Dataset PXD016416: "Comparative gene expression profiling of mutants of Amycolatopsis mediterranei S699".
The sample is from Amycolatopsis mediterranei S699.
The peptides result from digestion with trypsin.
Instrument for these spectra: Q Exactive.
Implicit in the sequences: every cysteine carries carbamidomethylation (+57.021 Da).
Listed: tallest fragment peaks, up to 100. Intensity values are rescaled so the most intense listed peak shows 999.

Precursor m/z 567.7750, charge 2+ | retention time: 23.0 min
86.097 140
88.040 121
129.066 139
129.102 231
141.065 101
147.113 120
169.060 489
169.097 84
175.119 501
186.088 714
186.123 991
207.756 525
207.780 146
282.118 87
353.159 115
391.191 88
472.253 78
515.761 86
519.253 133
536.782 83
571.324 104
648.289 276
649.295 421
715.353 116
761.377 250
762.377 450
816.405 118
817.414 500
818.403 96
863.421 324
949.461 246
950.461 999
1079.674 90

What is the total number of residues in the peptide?
10 residues in total.

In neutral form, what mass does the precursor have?
1133.535 Da [(m/z − 1.00728) × 2].

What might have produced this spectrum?
GQSTLEQTDR
Assignment confidence: 99%

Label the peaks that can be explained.
b2 (186.088) | y1 (175.119) | b2-NH3 (169.060) | y5 (648.289) | y6 (761.377) | y8 (949.461) | immonium L/I (86.097) | y4 (519.253) | immonium D (88.040) | y3 (391.191)

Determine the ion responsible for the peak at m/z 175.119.
That's y1 at m/z 175.119, in other words the last residue (R), charge 1+.

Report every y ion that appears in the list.
y1, y3, y4, y5, y6 and y8.

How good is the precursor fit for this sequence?
The error is +3.7 ppm, given a calculated m/z of 567.7729.

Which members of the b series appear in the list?
b2.